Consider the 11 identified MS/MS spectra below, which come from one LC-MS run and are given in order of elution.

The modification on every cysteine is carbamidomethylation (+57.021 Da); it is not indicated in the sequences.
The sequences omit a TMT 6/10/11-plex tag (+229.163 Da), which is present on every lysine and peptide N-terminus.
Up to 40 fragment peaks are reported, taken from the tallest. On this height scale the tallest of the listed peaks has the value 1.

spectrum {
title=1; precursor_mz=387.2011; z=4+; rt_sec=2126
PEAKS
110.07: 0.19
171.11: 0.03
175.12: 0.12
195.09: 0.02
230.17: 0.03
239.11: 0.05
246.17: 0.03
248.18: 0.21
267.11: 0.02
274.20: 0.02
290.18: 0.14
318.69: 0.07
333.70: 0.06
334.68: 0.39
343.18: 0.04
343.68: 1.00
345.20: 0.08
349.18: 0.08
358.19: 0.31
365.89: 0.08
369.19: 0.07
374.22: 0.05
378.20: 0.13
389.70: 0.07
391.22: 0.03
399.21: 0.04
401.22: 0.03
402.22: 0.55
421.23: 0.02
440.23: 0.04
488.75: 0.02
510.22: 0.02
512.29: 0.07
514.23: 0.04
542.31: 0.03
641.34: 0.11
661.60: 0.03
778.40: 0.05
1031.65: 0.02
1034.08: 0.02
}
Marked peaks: 175.12 = y1 +R, 399.21 = y3 +SH, 512.29 = y4 +L, 641.34 = y5 +E, 778.40 = y6 +H, 389.70 = y6++, 440.23 = y7++ +T, 488.75 = y8++ +P, 345.20 = b1 +D, 402.22 = b2 +G, 374.22 = a2, 110.07 = H immonium, 230.17 = whole tag
First choice: DGPAPTHELSHR, 90%

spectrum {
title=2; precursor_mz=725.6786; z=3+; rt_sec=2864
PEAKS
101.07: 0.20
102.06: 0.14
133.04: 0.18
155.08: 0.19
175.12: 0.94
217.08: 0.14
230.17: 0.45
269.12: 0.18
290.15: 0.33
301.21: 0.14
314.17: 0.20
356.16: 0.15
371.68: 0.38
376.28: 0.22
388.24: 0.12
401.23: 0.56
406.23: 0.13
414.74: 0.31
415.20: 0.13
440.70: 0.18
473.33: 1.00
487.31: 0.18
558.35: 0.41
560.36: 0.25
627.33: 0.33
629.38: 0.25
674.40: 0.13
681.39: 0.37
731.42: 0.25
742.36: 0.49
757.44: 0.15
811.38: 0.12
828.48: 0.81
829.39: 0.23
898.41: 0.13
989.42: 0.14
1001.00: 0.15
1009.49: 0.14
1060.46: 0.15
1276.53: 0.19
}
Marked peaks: 376.28 = y1 +K, 473.33 = y2 +P, 560.36 = y3 +S, 674.40 = y4 +N, 731.42 = y5 +G, 828.48 = y6 +P, 414.74 = y6++, 401.23 = b2 +GN, 627.33 = b4 +PE, 742.36 = b5 +D, 829.39 = b6 +S, 989.42 = b7 +C, 1060.46 = b8 +A, 1276.53 = b10 +SE, 406.23 = y6-NH3++, 811.38 = b6-H2O, 155.08 = int PG, 217.08 = int SE, 269.12 = int PGN, 356.16 = int PGNS, 102.06 = E immonium, 133.04 = C(cam) immonium, 230.17 = whole tag
First choice: GNPEDSCASEAPGNSPK, 90%

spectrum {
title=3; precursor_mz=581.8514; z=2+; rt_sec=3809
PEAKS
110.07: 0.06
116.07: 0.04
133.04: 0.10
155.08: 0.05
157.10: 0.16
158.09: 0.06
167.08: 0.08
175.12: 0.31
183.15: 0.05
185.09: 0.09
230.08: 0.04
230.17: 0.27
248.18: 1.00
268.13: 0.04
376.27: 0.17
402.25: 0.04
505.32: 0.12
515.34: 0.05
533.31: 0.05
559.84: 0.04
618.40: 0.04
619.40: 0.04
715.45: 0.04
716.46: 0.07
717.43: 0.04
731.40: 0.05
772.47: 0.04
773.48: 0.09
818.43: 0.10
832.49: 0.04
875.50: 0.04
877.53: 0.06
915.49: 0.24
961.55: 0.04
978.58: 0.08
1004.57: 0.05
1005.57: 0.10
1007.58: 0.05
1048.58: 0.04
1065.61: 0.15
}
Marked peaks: 175.12 = y1 +R, 832.49 = y8, 402.25 = b2 +TA, 515.34 = b3 +I, 717.43 = b5 +TT, 875.50 = b7 +AS, 158.09 = y1-NH3, 230.17 = whole tag
First choice: TAITTASIR, 90%

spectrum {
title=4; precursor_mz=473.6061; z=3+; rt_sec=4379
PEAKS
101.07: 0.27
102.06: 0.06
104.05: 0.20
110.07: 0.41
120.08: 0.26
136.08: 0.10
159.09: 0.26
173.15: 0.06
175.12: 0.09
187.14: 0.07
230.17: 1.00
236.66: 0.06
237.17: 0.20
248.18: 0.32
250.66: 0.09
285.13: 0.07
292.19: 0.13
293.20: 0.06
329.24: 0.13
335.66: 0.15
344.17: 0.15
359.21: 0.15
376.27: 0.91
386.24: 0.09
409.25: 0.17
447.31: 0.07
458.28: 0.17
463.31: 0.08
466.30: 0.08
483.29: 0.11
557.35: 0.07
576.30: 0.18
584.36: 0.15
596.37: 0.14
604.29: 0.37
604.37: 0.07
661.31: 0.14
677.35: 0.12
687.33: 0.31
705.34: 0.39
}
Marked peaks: 376.27 = y1 +K, 237.17 = y2++ +P, 359.21 = b1 +E, 604.29 = b3 +NM, 705.34 = b4 +T, 584.36 = y3-NH3, 687.33 = b4-H2O, 576.30 = a3, 677.35 = a4, 101.07 = Q immonium, 102.06 = E immonium, 104.05 = M immonium, 230.17 = whole tag
First choice: ENMTLQPK, 98%

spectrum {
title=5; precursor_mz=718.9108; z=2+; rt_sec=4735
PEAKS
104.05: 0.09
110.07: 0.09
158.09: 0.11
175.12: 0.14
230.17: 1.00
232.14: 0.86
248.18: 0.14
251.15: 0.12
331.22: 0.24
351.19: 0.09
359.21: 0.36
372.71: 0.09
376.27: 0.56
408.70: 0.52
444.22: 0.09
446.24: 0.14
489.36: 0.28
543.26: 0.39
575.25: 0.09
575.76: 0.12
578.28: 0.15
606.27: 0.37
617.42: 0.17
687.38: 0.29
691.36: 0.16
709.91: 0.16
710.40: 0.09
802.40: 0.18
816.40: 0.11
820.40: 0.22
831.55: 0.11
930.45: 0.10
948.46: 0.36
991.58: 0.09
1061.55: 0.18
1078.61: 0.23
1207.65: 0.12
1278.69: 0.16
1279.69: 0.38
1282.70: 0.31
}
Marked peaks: 376.27 = y1 +K, 489.36 = y2 +L, 617.42 = y3 +Q, 831.55 = y5 +IT, 991.58 = y6 +C, 1078.61 = y7 +S, 359.21 = b1 +E, 446.24 = b2 +S, 606.27 = b3 +C, 820.40 = b5 +IT, 948.46 = b6 +Q, 1061.55 = b7 +L, 802.40 = b5-H2O, 930.45 = b6-H2O, 331.22 = a1, 578.28 = a3, 709.91 = precursor-H2O++, 710.40 = precursor-NH3++, 230.17 = whole tag
First choice: ESCITQLK, 99%

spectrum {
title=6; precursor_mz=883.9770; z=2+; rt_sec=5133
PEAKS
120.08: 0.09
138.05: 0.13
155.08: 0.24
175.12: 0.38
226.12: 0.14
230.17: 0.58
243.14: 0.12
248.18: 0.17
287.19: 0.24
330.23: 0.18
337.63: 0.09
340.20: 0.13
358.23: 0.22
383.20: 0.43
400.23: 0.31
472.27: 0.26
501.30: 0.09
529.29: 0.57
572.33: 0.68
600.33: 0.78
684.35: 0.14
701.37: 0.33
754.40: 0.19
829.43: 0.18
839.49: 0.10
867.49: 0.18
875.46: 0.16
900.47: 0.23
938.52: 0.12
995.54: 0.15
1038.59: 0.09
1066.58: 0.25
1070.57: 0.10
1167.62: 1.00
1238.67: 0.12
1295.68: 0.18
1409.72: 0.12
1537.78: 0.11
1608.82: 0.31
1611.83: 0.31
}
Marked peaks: 175.12 = y1 +R, 400.23 = y4 +PGA, 701.37 = y7 +PGF, 829.43 = y9 +GA, 900.47 = y10 +A, 1070.57 = y12 +GI, 1167.62 = y13 +P, 1238.67 = y14 +A, 1295.68 = y15 +G, 1409.72 = y16 +N, 287.19 = b1 +G, 358.23 = b2 +A, 472.27 = b3 +N, 529.29 = b4 +G, 600.33 = b5 +A, 754.40 = b7 +PG, 867.49 = b8 +I, 938.52 = b9 +A, 995.54 = b10 +G, 1066.58 = b11 +A, 383.20 = y4-NH3, 684.35 = y7-NH3, 330.23 = a2, 501.30 = a4, 572.33 = a5, 839.49 = a8, 1038.59 = a11, 875.46 = precursor-NH3++, 155.08 = int PG, 226.12 = int GAP, 120.08 = F immonium, 230.17 = whole tag
First choice: GANGAPGIAGAPGFPGAR, 99%

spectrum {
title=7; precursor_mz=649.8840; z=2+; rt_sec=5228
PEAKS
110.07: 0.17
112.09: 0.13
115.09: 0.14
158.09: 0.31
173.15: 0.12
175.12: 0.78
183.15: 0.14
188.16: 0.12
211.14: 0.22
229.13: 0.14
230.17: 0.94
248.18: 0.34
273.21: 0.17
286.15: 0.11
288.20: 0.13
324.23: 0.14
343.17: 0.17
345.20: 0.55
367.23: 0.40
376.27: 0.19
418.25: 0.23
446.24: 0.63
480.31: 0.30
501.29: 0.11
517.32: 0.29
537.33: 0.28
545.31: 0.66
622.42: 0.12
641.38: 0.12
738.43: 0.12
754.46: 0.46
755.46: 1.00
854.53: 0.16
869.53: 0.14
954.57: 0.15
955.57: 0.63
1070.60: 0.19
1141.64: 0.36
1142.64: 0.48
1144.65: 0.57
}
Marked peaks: 175.12 = y1 +R, 754.46 = y8, 954.57 = y10 +TV, 345.20 = b1 +D, 446.24 = b2 +T, 545.31 = b3 +V, 755.46 = b5 +PL, 158.09 = y1-NH3, 229.13 = y2-NH3, 286.15 = y3-NH3, 343.17 = y4-NH3, 418.25 = a2, 517.32 = a3, 183.15 = int PL-CO, 211.14 = int PL, 324.23 = int PLL, 112.09 = R-NH3 immonium, 230.17 = whole tag
First choice: DTVPLLAGGAR, 99%

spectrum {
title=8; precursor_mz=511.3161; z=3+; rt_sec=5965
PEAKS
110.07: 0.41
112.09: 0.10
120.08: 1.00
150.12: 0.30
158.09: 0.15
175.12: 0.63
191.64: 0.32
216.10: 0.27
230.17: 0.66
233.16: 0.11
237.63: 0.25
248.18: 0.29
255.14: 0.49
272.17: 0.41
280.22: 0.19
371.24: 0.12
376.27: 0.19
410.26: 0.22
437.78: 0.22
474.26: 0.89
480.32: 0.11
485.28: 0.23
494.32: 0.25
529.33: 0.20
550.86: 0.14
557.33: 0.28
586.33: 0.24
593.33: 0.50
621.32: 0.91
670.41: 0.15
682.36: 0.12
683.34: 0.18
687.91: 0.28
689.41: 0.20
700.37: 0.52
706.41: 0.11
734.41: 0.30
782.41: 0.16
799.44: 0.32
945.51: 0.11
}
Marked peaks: 175.12 = y1 +R, 945.51 = y7, 437.78 = b3++ +KWT, 494.32 = b4++ +L, 550.86 = b5++ +L, 158.09 = y1-NH3, 670.41 = b7-H2O++, 112.09 = R-NH3 immonium, 230.17 = whole tag
First choice: KWTLLQER, 90%
Probable co-eluting peptide: PM(ox)FIVNTNVPR (3+, m/z 511.62): 272.17 = y2, 371.24 = y3, 474.26 = b2, 485.28 = y4, 586.33 = y5, 621.32 = b3, 700.37 = y6, 734.41 = b4, 799.44 = y7

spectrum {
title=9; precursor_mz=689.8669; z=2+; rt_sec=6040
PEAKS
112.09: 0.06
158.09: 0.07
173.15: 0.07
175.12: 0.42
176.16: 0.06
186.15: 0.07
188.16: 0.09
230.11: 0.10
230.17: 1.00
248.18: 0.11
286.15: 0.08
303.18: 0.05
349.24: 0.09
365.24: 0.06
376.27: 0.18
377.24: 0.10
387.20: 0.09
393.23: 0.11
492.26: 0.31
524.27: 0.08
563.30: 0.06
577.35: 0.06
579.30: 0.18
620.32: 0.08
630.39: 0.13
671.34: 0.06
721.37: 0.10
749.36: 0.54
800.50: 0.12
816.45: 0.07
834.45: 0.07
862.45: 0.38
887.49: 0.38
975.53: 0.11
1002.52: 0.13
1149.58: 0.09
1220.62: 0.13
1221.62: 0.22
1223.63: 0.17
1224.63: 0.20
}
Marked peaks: 376.27 = y1 +K, 577.35 = y3 +SN, 393.23 = b1 +Y, 524.27 = b2 +M, 671.34 = b3 +F, 365.24 = a1, 230.17 = whole tag
First choice: YMFMSNK, 90%
Probable co-eluting peptide: FDAGELITQR (2+, m/z 689.88): 175.12 = y1, 303.18 = y2, 492.26 = b2, 563.30 = b3, 620.32 = b4, 630.39 = y5, 749.36 = b5, 816.45 = y7, 862.45 = b6, 887.49 = y8, 975.53 = b7, 1002.52 = y9

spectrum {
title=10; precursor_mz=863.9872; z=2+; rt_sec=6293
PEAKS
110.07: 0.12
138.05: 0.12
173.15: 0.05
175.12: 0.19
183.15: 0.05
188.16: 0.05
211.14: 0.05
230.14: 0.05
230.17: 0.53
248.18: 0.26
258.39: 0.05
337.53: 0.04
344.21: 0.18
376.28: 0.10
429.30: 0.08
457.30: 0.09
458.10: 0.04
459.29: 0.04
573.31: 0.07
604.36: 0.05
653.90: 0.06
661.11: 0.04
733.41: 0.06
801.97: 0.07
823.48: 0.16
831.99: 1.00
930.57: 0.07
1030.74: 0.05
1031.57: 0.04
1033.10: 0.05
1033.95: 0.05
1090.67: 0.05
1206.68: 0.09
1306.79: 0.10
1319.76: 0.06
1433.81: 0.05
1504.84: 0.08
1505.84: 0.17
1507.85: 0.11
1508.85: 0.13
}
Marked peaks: 175.12 = y1 +R, 344.21 = b1 +N, 457.30 = b2 +I, 604.36 = b3 +F, 733.41 = b4 +E, 1090.67 = b5 +K, 573.31 = y5-CH4SO, 930.57 = y6-CH4SO, 1206.68 = y8-CH4SO, 1319.76 = y9-CH4SO, 429.30 = a2, 831.99 = precursor-CH4SO++, 230.17 = whole tag
First choice: NIFEKPFM(ox)AR, 90%

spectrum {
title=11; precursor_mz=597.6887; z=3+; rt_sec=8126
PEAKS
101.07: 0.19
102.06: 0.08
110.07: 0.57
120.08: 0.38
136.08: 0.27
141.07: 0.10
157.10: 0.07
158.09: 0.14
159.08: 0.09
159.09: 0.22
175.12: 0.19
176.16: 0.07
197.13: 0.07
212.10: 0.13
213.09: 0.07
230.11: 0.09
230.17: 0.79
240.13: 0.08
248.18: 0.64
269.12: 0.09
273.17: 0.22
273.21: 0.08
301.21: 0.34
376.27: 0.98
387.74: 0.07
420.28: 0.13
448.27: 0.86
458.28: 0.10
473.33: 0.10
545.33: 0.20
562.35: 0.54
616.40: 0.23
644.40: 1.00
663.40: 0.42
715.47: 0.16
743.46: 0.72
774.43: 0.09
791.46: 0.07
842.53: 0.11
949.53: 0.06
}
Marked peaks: 376.27 = y1 +K, 562.35 = y2 +W, 663.40 = y3 +T, 791.46 = y4 +Q, 949.53 = y6 +GT, 301.21 = b1 +A, 448.27 = b2 +F, 545.33 = b3 +P, 644.40 = b4 +V, 743.46 = b5 +V, 842.53 = b6 +V, 273.17 = y2-NH3++, 774.43 = y4-NH3, 273.21 = a1, 420.28 = a2, 616.40 = a4, 715.47 = a5, 141.07 = int GT-H2O, 157.10 = int VG, 159.08 = int GT, 197.13 = int PV, 212.10 = int TQ-H2O, 230.11 = int TQ, 101.07 = Q immonium, 120.08 = F immonium, 159.09 = W immonium, 230.17 = whole tag
First choice: AFPVVVGTQTWK, 99%

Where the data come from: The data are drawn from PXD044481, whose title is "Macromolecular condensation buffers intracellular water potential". The sample was prepared from Mus musculus. For digestion, trypsin was used. Recorded with HCD fragmentation (instrument: Q Exactive).